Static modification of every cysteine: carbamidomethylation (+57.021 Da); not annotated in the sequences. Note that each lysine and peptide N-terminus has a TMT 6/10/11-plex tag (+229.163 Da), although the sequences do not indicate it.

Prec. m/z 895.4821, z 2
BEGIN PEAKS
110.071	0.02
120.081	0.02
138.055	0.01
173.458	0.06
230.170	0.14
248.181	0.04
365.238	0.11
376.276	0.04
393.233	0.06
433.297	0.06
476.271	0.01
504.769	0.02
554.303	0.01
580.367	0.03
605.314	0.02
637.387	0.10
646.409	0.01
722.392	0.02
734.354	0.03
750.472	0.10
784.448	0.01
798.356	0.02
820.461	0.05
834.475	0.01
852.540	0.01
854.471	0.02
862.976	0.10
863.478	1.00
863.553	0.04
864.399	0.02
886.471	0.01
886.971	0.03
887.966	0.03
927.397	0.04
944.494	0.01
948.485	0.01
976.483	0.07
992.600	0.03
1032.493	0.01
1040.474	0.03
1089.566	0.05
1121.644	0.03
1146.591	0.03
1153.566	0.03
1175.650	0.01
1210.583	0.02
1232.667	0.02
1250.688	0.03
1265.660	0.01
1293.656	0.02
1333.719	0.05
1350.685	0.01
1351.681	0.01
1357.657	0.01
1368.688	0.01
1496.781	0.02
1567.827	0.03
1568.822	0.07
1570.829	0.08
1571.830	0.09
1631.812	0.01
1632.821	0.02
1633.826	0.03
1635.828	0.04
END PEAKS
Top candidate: YM[Oxidation]EEEILGFGK
Probability: 0.90
Modifications: oxidation on M2
Bonds covered: 10 of 10
From protein: Acrosin-binding protein (ACRBP, Q8NEB7)
Protein's organism: Homo sapiens
Measured neutral mass: 1788.950 Da
Order not fixed by the main ion series: none
Fragment matches:
BEGIN PEAKS
110.071	0.02 <unassigned>
120.081	0.02 <imm F>
138.055	0.01 <unassigned>
173.458	0.06 <unassigned>
230.170	0.14 <whole tag>
248.181	0.04 <unassigned>
365.238	0.11 <a1>
376.276	0.04 <y1>
393.233	0.06 <b1>
433.297	0.06 <y2>
476.271	0.01 <b2-CH4SO>
504.769	0.02 <unassigned>
554.303	0.01 <unassigned>
580.367	0.03 <y3>
605.314	0.02 <b3-CH4SO>
637.387	0.10 <y4>
646.409	0.01 <unassigned>
722.392	0.02 <unassigned>
734.354	0.03 <b4-CH4SO>
750.472	0.10 <y5>
784.448	0.01 <unassigned>
798.356	0.02 <b4>
820.461	0.05 <unassigned>
834.475	0.01 <unassigned>
852.540	0.01 <unassigned>
854.471	0.02 <unassigned>
862.976	0.10 <unassigned>
863.478	1.00 <parent-CH4SO 2+>
863.553	0.04 <y6>
864.399	0.02 <unassigned>
886.471	0.01 <parent-H2O 2+>
886.971	0.03 <parent-NH3 2+>
887.966	0.03 <unassigned>
927.397	0.04 <b5>
944.494	0.01 <unassigned>
948.485	0.01 <unassigned>
976.483	0.07 <b6-CH4SO>
992.600	0.03 <y7>
1032.493	0.01 <unassigned>
1040.474	0.03 <b6>
1089.566	0.05 <b7-CH4SO>
1121.644	0.03 <y8>
1146.591	0.03 <b8-CH4SO>
1153.566	0.03 <b7>
1175.650	0.01 <unassigned>
1210.583	0.02 <b8>
1232.667	0.02 <y9-H2O>
1250.688	0.03 <y9>
1265.660	0.01 <unassigned>
1293.656	0.02 <b9-CH4SO>
1333.719	0.05 <y10-CH4SO>
1350.685	0.01 <b10-CH4SO>
1351.681	0.01 <b10-CH4SO isotope>
1357.657	0.01 <b9>
1368.688	0.01 <unassigned>
1496.781	0.02 <unassigned>
1567.827	0.03 <unassigned>
1568.822	0.07 <unassigned>
1570.829	0.08 <unassigned>
1571.830	0.09 <unassigned>
1631.812	0.01 <unassigned>
1632.821	0.02 <unassigned>
1633.826	0.03 <unassigned>
1635.828	0.04 <unassigned>
END PEAKS

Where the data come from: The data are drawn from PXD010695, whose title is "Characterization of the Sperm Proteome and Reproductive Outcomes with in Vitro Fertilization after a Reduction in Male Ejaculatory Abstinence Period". The sample comes from Homo sapiens. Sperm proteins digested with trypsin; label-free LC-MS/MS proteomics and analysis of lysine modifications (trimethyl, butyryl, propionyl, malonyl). Sample conditions: material: sperm from semen; clinical group: normal. Enzyme: trypsin. Data were collected with HCD fragmentation on Orbitrap Fusion.